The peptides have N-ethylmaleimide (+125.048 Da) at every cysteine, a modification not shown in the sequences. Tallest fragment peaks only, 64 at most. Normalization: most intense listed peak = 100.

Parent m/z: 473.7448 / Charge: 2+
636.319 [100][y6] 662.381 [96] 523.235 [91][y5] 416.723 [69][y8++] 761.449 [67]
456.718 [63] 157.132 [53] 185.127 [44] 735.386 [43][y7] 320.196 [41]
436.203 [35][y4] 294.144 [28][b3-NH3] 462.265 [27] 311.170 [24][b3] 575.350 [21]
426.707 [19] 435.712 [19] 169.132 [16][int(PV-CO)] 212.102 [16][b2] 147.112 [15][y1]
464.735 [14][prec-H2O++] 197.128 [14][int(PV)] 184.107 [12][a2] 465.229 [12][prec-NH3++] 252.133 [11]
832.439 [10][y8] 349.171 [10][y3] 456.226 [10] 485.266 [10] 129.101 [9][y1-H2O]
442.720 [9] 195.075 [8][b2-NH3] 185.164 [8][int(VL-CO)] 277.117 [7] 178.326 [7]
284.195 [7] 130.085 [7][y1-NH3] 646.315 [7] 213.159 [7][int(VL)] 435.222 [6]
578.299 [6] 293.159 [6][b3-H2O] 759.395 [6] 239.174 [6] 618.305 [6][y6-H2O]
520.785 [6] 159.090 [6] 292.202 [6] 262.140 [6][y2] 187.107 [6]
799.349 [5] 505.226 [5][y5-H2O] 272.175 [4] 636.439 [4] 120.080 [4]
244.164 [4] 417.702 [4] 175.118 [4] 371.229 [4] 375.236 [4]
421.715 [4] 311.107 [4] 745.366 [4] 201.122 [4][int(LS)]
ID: NPVLSSSDK (99%)
Mods: none | Calculated mass: 945.4767 Da | Mass error: -1.8 ppm | Share of listed intensity explained: 48% | Bonds covered: 8 of 8 | Precursor neutral mass: 945.475 Da

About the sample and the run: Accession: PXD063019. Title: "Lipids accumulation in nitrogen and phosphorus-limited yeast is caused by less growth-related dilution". Species listed for the study: Yarrowia lipolytica and Rhodotorula toruloides. Protein cleavage by trypsin. Fragmentation mode: HCD.